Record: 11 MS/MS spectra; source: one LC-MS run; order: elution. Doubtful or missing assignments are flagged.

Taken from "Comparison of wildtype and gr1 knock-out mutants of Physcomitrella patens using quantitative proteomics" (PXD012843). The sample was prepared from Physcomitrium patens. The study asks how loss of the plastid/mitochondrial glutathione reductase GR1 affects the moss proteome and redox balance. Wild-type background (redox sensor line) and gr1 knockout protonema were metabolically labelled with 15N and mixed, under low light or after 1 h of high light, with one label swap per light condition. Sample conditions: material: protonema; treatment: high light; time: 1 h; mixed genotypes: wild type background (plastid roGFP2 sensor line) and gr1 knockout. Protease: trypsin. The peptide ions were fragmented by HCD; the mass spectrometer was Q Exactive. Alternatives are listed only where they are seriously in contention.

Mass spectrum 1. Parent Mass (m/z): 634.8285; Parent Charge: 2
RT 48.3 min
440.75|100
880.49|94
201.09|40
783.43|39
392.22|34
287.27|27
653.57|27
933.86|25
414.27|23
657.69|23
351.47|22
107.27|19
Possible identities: {"AETSPPSGQPAVK": 0.90}
Modifications: none | Molecular formula: C54H89N15O20 | Theoretical neutral mass: 1267.6408 Da | Explained intensity: 70% | Source protein: PDZ domain-containing protein (LOC112272708, A0A2K1IYJ7) | Position in protein: 76-88 | Termini: one end was not made by the enzyme | Stretches of unproven order: A1-E2, T3-S4, P6-Q9, P10-K13
Peak annotations: y4 (414.27); y8 (783.43); y8^2 (392.22); y9 (880.49); y9^2 (440.75); b2 (201.09)

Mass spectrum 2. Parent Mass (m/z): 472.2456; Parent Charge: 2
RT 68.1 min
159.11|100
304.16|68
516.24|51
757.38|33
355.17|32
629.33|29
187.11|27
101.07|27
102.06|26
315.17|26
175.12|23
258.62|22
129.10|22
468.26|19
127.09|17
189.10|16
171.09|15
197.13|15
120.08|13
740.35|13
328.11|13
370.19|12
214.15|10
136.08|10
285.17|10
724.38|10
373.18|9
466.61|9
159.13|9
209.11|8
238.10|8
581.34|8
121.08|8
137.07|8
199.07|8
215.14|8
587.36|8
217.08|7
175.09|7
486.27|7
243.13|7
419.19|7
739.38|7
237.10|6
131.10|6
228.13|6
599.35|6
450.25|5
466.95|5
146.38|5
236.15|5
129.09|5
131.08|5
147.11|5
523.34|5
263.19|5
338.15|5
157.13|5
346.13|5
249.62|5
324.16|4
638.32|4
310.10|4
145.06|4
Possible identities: {"SVQLPDER": 0.99}
Modifications: none | Molecular formula: C39H66N12O15 | Theoretical neutral mass: 942.4771 Da | Explained intensity: 53% | Termini: one end was not made by the enzyme | Stretches of unproven order: S1-V2
Peak annotations: y1 (175.12); y2 (304.16); y3 (419.19); y4 (516.24); y4^2 (258.62); y5 (629.33); y6 (757.38); b2 (187.11); b3 (315.17); y4-H2O^2 (249.62); y6-NH3 (740.35); y6-H2O^2 (370.19); a2 (159.11); internal-VQ (228.13); Q immonium (101.07); E immonium (102.06)

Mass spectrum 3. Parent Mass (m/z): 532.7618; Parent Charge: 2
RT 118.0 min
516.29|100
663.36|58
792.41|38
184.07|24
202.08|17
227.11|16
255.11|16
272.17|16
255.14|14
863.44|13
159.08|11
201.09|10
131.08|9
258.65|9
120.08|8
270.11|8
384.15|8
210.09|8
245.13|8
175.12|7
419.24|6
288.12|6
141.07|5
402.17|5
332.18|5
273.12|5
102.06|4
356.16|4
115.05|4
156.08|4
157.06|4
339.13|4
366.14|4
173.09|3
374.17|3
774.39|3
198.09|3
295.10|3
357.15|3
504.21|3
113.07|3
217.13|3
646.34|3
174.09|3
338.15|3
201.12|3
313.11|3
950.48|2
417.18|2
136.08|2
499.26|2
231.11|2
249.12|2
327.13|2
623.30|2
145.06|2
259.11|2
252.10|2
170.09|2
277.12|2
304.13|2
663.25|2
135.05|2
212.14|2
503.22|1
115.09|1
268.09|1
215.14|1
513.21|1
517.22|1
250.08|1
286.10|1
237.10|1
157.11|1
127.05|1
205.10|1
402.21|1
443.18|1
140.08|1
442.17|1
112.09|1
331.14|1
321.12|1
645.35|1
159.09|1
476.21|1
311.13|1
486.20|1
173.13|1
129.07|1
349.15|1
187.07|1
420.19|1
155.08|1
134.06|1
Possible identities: {"GGSAEFPFPR": 0.99}
Modifications: none | Molecular formula: C49H69N13O14 | Theoretical neutral mass: 1063.5087 Da | Explained intensity: 77% | Source protein: Lipoxygenase (LOC112292633, A9U1H4) | Position in protein: 277-286 | Termini: one end was not made by the enzyme | Stretches of unproven order: none
Peak annotations: y1 (175.12); y2 (272.17); y3 (419.24); y4 (516.29); y5 (663.36); y5^2 (332.18); y6 (792.41); y7 (863.44); y8 (950.48); b2 (115.05); b3 (202.08); b4 (273.12); b5 (402.17); y1-H2O (157.11); y2-NH3 (255.14); y3-NH3 (402.21); y4-NH3 (499.26); y5-NH3 (646.34); y6-H2O (774.39); b3-H2O (184.07); b4-H2O (255.11); b5-H2O (384.15); a3 (174.09); a4 (245.13); a5 (374.17); internal-GS-H2O (127.05); internal-SA-CO (131.08); internal-SA-H2O (141.07); internal-GS (145.06); internal-SA (159.08); internal-AE-CO (173.09); internal-AE (201.09); internal-EF-CO (249.12); internal-EF-H2O (259.11); internal-SAE-H2O (270.11); internal-EF (277.12); internal-SAE (288.12); E immonium (102.06); R-NH3 immonium (112.09); F immonium (120.08)

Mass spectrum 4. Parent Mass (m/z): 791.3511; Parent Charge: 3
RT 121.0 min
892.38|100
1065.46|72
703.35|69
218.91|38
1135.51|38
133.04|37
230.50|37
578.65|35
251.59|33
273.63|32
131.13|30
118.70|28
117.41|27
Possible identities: {"RDDYEVNLEATC[Carbamidomethyl]DSPGC[Carbamidomethyl]TLR picked at isotope +1": 0.60, "something unlisted": 0.40}
Peak annotations: y6 (703.35); y9 (1065.46); b7 (892.38); C(cam) immonium (133.04)

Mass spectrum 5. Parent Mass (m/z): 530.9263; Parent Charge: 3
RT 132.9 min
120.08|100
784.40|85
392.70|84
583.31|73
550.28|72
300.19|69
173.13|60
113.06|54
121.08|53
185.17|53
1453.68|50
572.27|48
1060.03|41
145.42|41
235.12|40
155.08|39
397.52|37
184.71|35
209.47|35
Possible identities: {"VTM[Oxidation]VFPDPHFMPR picked at isotope +1": 0.70, "something unlisted": 0.30}
Peak annotations: y4 (550.28); y6 (784.40); y6^2 (392.70); y9^2 (572.27); a2 (173.13); internal-PH (235.12); F immonium (120.08)

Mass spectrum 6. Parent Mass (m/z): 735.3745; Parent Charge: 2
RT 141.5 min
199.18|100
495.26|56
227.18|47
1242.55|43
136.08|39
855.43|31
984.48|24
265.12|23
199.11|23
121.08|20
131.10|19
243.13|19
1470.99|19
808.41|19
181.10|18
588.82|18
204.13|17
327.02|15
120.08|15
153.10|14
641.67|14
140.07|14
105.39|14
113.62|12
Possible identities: {"IIEEEFNVSGFGK picked at isotope +1": 0.90}
Modifications: none | Molecular formula: C67H101N15O22 | Theoretical neutral mass: 1467.7246 Da | Explained intensity: 55% | Source protein: Nicotinate phosphoribosyltransferase (LOC112277002, A0A2K1IFQ1) | Position in protein: 372-384 | Stretches of unproven order: F6-V8, S9-F11, G12-K13
Peak annotations: y2 (204.13); y5 (495.26); y8 (855.43); y9 (984.48); y11 (1242.55); b2 (227.18); a2 (199.18); internal-IE (243.13); F immonium (120.08)

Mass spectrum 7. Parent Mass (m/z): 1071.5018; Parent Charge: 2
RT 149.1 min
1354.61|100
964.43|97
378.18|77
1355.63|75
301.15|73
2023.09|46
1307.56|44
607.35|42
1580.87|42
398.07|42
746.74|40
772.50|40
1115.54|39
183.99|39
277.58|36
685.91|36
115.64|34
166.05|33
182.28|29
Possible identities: {"VSNVDC[Carbamidomethyl]IYNLTNEELC[Carbamidomethyl]AK": 0.60, "something unlisted": 0.40}
Peak annotations: y3 (378.18); y8 (964.43); y11 (1354.61); b3 (301.15)

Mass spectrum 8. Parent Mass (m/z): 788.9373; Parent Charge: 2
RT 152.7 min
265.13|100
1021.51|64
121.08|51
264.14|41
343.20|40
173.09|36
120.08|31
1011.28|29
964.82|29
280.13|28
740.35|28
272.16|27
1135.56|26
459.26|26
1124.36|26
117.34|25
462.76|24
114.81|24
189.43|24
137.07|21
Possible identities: {"AVTAVIGPFGGFPTNK picked at isotope +1": 0.75, "something unlisted": 0.25}
Peak annotations: y4 (459.26); y10 (1021.51); b3 (272.16); b4 (343.20); F immonium (120.08)

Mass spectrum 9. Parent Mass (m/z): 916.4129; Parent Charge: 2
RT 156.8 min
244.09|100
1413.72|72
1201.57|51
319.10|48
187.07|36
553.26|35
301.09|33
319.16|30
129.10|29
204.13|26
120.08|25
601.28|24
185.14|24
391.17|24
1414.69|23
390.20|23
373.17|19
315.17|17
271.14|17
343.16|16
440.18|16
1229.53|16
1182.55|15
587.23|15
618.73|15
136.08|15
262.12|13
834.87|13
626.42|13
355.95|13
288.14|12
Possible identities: {"DAGVNFFDNAEVYAN[Deamidated]GK": 0.90}
Modifications: deamidation on N15 | Molecular formula: C81H114N20O29 | Theoretical neutral mass: 1830.8061 Da | Explained intensity: 50% | Source protein: Probable voltage-gated potassium channel subunit beta (LOC112292766, A9SIQ5) | Position in protein: 42-58 | Stretches of unproven order: D1-A2, N5-V12, G16-K17
Peak annotations: y2 (204.13); y3 (319.16); y4 (390.20); y5 (553.26); b2 (187.07); b3 (244.09); b4 (343.16); y1-H2O (129.10); y4-NH3 (373.17); b5-NH3 (440.18); a4 (315.17); internal-NF (262.12); internal-GVN (271.14); F immonium (120.08); Y immonium (136.08)

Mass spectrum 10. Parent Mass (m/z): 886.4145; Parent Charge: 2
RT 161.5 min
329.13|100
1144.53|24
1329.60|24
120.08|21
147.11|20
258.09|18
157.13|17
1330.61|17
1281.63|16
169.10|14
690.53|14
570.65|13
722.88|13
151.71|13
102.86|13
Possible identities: {"C[Carbamidomethyl]PAINAGADFMTFDIK picked at isotope +1": 0.85, "something unlisted": 0.15}
Modifications: carbamidomethylation on C1 | Molecular formula: C78H119N19O24S2 | Theoretical neutral mass: 1769.8117 Da | Explained intensity: 65% | Stretches of unproven order: C1-P2, N5-A6, G7-I15
Peak annotations: y1 (147.11); y10 (1144.53); y12 (1329.60); b2 (258.09); b3 (329.13); internal-PA (169.10); F immonium (120.08)

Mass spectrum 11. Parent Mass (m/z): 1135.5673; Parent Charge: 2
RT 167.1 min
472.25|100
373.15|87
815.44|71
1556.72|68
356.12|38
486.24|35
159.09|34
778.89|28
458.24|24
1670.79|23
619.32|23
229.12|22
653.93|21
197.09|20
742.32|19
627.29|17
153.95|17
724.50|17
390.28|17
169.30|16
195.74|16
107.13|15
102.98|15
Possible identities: {"WADIINPGC[Carbamidomethyl]VNVDPVFPNNK picked at isotope +1": 0.90}
Modifications: carbamidomethylation on C9 | Molecular formula: C102H153N27O30S | Theoretical neutral mass: 2268.0997 Da | Explained intensity: 60% | Stretches of unproven order: W1-D3, P7-D13, P14-V15, P17-K20
Peak annotations: y4 (472.25); y5 (619.32); y7 (815.44); y14^2 (778.89); y15 (1670.79); b3 (373.15); b4 (486.24); a4 (458.24); internal-DI (229.12); W immonium (159.09)